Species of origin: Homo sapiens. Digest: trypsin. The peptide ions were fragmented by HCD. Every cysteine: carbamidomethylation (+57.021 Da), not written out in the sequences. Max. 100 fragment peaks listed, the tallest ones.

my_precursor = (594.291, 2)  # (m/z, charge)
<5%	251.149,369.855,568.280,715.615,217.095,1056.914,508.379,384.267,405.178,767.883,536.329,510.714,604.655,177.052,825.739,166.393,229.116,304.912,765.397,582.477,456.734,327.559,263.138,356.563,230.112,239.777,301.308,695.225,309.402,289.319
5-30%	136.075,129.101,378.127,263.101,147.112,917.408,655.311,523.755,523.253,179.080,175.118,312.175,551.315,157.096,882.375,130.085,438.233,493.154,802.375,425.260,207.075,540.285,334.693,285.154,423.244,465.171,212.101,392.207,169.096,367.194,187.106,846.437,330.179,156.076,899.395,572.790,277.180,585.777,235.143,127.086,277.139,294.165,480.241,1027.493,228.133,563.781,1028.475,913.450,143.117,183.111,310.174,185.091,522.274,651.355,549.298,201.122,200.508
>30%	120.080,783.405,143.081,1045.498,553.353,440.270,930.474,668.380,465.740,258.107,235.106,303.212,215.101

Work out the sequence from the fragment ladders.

The precursor at m/z 594.291, charge 2+, has a neutral mass of 1186.567 Da.

Starting from water plus a proton (19.018), the y series reads from the C-terminus:
y1 147.112: +128.094 = K
y2 303.212: +156.100 = R
y3 440.270: +137.058 = H
y4 553.353: +113.083 = L/I
y5 668.380: +115.027 = D
y6 783.405: +115.025 = D
y7 930.474: +147.069 = F
y8 1045.498: +115.024 = D
Gap between the last y ion and the whole peptide (MH+): 142.08 = perhaps A + A

Beginning at a proton (1.007), read the b ions from the N-terminus:
b ion 143.081: +142.074 = perhaps A + A
b ion 258.107: +115.026 = D
b ion 405.178: +147.071 = F

That gives [142.074]DFDDLHRK; these steps do not settle the rest. I and L are not distinguished.

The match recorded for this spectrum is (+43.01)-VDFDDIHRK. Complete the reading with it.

142.074: (+43.01)-V, 142.074 by calculation
Whole peptide: calculated 1186.573 Da, measured 1186.567.

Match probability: 0.99
Marked peaks: {"120.080": "immonium F", "129.101": "y1-H2O", "130.085": "y1-NH3", "143.081": "b1", "147.112": "y1", "201.122": "internal-DI-CO", "229.116": "internal-DI", "230.112": "a2", "235.106": "internal-DF-CO", "251.149": "internal-IH", "258.107": "b2", "263.101": "internal-DF", "277.180": "y4²⁺", "294.165": "internal-HR", "303.212": "y2", "334.693": "y5²⁺", "378.127": "internal-DFD", "392.207": "y6²⁺", "405.178": "b3", "423.244": "y3-NH3", "440.270": "y3", "456.734": "y7-H2O²⁺", "465.740": "y7²⁺", "493.154": "internal-DFDD", "522.274": "internal-DIHR", "523.253": "y8²⁺", "523.755": "y8²⁺+i", "536.329": "y4-NH3", "553.353": "y4", "585.777": "parent-NH3²⁺", "651.355": "y5-NH3", "668.380": "y5", "765.397": "y6-H2O", "783.405": "y6", "913.450": "y7-NH3", "930.474": "y7", "1027.493": "y8-H2O", "1028.475": "y8-NH3", "1045.498": "y8"}